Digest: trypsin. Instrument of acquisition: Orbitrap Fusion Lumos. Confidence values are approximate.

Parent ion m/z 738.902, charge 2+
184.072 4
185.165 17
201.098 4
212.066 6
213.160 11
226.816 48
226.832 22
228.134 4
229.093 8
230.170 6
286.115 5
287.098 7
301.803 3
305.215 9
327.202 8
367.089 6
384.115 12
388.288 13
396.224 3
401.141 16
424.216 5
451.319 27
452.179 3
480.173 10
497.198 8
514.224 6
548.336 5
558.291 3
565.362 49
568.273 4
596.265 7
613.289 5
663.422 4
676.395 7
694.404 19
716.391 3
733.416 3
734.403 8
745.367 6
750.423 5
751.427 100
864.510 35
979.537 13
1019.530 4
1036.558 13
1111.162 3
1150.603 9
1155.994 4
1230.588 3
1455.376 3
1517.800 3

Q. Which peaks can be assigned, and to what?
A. 451.319 = y1 +K[+304.2071]; 565.362 = y2 +N; 694.404 = y3 +E; 751.427 = y4 +G; 864.510 = y5 +L; 979.537 = y6 +D; 1036.558 = y7 +G; 1150.603 = y8 +N; 213.160 = b2 +VL; 327.202 = b3 +N; 613.289 = b6 +NGD; 548.336 = y2-NH3; 676.395 = y3-H2O; 733.416 = y4-H2O; 734.403 = y4-NH3; 1019.530 = y7-NH3; 424.216 = b4-NH3; 596.265 = b6-NH3; 185.165 = a2; 201.098 = int. NN-CO; 228.134 = int. LN; 229.093 = int. NN; 286.115 = int. NNG; 287.098 = int. NGD; 401.141 = int. NNGD; 305.215 = intact tag

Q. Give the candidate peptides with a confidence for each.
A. VLNNGDLGENK[+304.2071], probability 0.99

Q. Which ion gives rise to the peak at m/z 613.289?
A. The ion b6 accounts for m/z 613.289: the first 6 residues (VLNNGD), charge 1+.

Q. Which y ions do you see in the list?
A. y1, y2, y3, y4, y5, y6, y7 and y8.